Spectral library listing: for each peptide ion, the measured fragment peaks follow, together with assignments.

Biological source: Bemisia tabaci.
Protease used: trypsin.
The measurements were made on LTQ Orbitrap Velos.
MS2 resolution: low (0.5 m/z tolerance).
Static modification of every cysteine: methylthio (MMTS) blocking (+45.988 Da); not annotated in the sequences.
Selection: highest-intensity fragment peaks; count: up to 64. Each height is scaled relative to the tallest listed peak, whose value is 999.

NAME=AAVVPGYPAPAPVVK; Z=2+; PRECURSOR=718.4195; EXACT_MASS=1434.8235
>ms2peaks
(242.1,100) b3 | (296.4,22) | (313.4,60) | (318.5,26) | (341.4,144) y7^2 | (342.6,19)
(442.4,18) | (471.5,21) y9^2 | (486.1,21) | (495.3,16) | (548.4,941) y11^2 | (549.3,13)
(554.0,13) | (559.3,35) | (563.3,15) | (588.1,17) | (589.5,15) | (598.0,246) y12^2
(603.6,15) | (610.3,56) y6 | (621.6,14) | (630.4,31) a7 | (631.3,15) | (635.2,16)
(644.4,27) | (647.6,15) | (652.6,16) | (653.5,17) | (657.3,15) | (658.3,348) b7
(659.4,48) b7 13C | (666.3,16) | (674.6,14) | (675.4,18) | (676.5,19) | (688.3,15)
(697.3,32) | (698.2,27) | (699.4,19) | (700.4,34) | (701.2,23) | (702.2,13)
(703.3,29) | (706.3,23) | (708.2,25) | (709.2,81) p-18^2 | (709.9,37) | (772.4,16)
(778.4,475) y8 | (779.5,158) y8 13C | (826.5,30) b9 | (827.5,16) b9 13C | (831.5,57) | (941.4,29) y9
(942.5,18) y9 13C | (978.5,14) | (994.6,27) b11 | (995.4,19) b11 13C | (998.5,46) y10 | (999.4,28) y10 13C
(1037.5,16) | (1095.4,999) y11 | (1096.4,438) y11 13C | (1194.5,17)
Assignment confidence: 99%

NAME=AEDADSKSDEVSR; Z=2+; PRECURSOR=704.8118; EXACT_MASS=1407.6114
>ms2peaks
(272.3,53) | (294.5,57) | (302.6,90) | (308.2,130) | (313.4,102) | (316.8,58)
(325.6,89) | (344.5,66) | (366.5,52) | (387.5,62) | (398.5,106) | (412.5,164)
(414.5,55) | (417.4,98) | (484.4,81) | (490.4,106) y4 | (510.3,94) | (522.6,203)
(529.1,126) | (530.2,88) | (547.8,300) | (566.2,126) | (571.2,142) b6-18 | (589.2,67) b6
(590.8,150) | (601.4,65) | (605.0,999) y5 or y11^2 | (605.7,145) | (618.7,69) | (628.1,300)
(651.2,303) | (656.4,87) | (661.5,215) | (669.2,301) y12^2 | (674.5,244) | (681.4,83)
(683.2,96) | (686.4,136) | (687.3,306) | (692.3,494) y6 | (693.4,387) | (694.3,275)
(695.6,430) p-18^2 | (696.2,76) | (696.8,167) | (718.2,88) | (730.0,70) | (813.9,90)
(820.3,199) y7 | (821.5,101) y7 13C | (907.5,193) y8 | (908.4,169) | (919.3,197) b9 | (921.1,84)
(964.7,118) | (975.0,186) | (991.4,106) | (1022.3,200) y9 | (1024.4,80) | (1043.1,61)
(1048.2,92) b10 | (1049.3,119) | (1093.3,68) y10 | (1119.3,54) a11
Assignment confidence: 99%

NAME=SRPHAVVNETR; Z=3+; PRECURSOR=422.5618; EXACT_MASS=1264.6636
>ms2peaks
(129.1,10) | (157.1,10) | (175.1,29) y1 | (225.6,14) | (239.8,34) b4^2 | (261.5,23)
(266.4,11) | (275.5,81) b5^2 | (276.4,53) | (283.4,17) | (288.5,17) | (311.1,68)
(325.1,93) b6^2 or b9-18^3 | (344.6,999) | (360.6,18) | (365.7,11) | (374.6,44) | (383.7,11)
(390.0,11) | (392.4,63) | (394.5,29) | (397.0,25) | (398.5,12) | (400.7,31)
(401.5,21) | (404.7,27) | (405.5,105) y3 | (411.4,18) | (413.6,731) | (414.4,59)
(415.6,42) | (416.4,30) | (431.5,11) | (478.3,50) b4 | (495.9,101) b9^2 | (519.2,76) y4
(520.2,12) y4 13C | (544.3,32) | (549.2,28) b5 | (596.2,14) | (618.3,101) y5 | (619.2,22) y5 13C
(629.2,11) | (648.4,18) | (652.3,13) | (687.3,67) | (688.3,13) | (717.4,28) y6
Assignment confidence: 99%